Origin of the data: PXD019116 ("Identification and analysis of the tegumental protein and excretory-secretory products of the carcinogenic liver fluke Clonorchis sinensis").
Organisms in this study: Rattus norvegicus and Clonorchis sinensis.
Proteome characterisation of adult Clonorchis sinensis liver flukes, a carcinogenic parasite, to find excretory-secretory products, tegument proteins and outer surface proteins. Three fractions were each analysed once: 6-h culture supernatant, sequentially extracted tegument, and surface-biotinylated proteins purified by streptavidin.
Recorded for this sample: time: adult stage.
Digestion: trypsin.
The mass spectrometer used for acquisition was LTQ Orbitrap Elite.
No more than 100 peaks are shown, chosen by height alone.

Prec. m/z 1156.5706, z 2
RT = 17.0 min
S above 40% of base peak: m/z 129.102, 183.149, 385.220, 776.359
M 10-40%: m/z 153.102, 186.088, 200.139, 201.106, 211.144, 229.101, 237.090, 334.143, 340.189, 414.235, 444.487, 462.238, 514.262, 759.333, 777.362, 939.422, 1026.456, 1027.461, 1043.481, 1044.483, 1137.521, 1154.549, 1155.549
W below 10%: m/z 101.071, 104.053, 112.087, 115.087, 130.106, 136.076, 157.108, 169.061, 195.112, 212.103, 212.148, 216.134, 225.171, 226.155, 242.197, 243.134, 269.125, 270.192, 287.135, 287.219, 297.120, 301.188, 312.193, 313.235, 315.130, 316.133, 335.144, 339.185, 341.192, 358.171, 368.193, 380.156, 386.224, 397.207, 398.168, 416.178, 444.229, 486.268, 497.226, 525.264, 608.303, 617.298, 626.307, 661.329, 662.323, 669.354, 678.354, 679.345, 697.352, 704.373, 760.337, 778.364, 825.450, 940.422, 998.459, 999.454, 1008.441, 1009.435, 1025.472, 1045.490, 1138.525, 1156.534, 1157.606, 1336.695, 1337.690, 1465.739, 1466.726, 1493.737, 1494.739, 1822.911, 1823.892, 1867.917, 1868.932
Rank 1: RIDEFDYSKPLEGQTAKPMS (prob. 99%)
Elemental formula: C101H158N26O34S | Monoisotopic mass: 2311.1154 Da | Mass error: +4.8 ppm | Share of listed intensity explained: 53% | Backbone bonds with an ion: 13 of 19 | Protein match: Succinate dehydrogenase flavoprotein subunit 1 SDH1 (CSKR_112810, A0A8T1MTS0) | Residues: 587-606 | Protein's organism: Clonorchis sinensis | Order taken from the database: R1-I2, L11-E12, G13-A16, M19-S20
Explained peaks: 237.09 y2, 334.14 y3, 462.24 y4, 270.19 b2, 385.22 b3, 514.26 b4, 661.33 b5, 776.36 b6, 939.42 b7, 1026.46 b8, 1154.55 b9, 626.31 b10²⁺, 1493.74 b12, 316.13 y3-H2O, 444.23 y4-H2O, 617.30 y6-NH3, 678.35 y13-H2O²⁺, 368.19 b3-NH3, 759.33 b6-NH3, 1008.44 b8-H2O, 1137.52 b9-NH3, 242.20 a2, 486.27 a4, 998.46 a8, 1465.74 a12, 269.13 int. GQT-H2O, 287.14 int. GQT, 297.12 int. EGQ-H2O, 301.19 int. TAK, 315.13 int. EGQ, 340.19 int. PLE, 358.17 int. GQTA, 397.21 int. PLEG, 416.18 int. EGQT, 525.26 int. PLEGQ, 101.07 imm Q, 104.05 imm M, 112.09 imm R-NH3, 136.08 imm Y, 335.14 y3 iso1, 341.19 int. PLE iso1, 386.22 b3 iso1, 760.34 b6-NH3 iso1, 777.36 b6 iso1, 778.36 b6 iso2, 940.42 b7 iso1, 999.45 a8 iso1, 1027.46 b8 iso1, 1138.53 b9-NH3 iso1, 1155.55 b9 iso1, 1494.74 b12 iso1